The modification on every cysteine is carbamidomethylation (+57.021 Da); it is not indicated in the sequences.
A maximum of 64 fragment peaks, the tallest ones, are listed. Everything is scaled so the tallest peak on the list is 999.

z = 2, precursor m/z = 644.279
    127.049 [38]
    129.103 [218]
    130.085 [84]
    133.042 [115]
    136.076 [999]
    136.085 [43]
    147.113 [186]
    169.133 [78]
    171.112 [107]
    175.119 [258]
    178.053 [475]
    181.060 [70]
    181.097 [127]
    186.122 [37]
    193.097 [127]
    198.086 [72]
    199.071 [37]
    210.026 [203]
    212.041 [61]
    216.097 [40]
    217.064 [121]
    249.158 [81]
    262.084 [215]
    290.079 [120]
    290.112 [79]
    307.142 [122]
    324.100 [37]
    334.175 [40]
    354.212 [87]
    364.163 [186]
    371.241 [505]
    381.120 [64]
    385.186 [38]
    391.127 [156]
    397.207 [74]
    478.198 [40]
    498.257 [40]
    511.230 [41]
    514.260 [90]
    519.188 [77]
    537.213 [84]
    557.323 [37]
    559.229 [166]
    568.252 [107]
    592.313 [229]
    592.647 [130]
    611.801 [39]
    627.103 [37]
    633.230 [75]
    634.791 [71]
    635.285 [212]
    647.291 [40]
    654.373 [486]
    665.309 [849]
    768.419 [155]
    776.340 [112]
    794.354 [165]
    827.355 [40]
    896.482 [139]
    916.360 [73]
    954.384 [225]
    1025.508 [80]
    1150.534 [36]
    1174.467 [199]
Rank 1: IGYCEPGFGCK (99%)
Mods: only the fixed ones; Formula: C56H82N14O17S2; Theoretical neutral mass: 1286.5424 Da; Explained intensity: 47%; Backbone bonds with an ion: 10 of 10; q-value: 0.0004; Protein: Protein psiM (psiM, Q54P69); Protein's organism: Dictyostelium discoideum; Measured neutral mass: 1286.543 Da
Assignments:
y1-H2O 129.103
y1-NH3 130.085
C(cam) immonium 133.042
Y immonium 136.076
y1 147.113
b2 171.112
int(CE) 290.079
y2-NH3 290.112
y2 307.142
int(YC) 324.100
b3 334.175
y3 364.163
int(GYC) 381.120
y4 511.230
y9++ 559.229
y5 568.252
precursor-H2O++ 635.285
y6 665.309
y7-H2O 776.340
y7 794.354
y8 954.384
y10 1174.467
Probably mixed in: M(ox)NEQNPWPVR [z=2] - y1 175.119, b2 262.084, y3 371.241, b3 391.127, b4 519.188, y4 557.323, b5 633.230, y5 654.373, y6 768.419, b7 916.360

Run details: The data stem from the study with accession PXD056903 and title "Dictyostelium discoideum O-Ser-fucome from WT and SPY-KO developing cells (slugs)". organism=Dictyostelium discoideum. Conditions of this sample: strain: AX3; genotype: wild type; treatment: immunoprecipitation with anti-O-Ser-fucose antibody; extract: anti-FOS immunoprecipitate. Cleavage enzyme: trypsin. The mass spectrometer used was Q Exactive Plus, with HCD as the fragmentation method.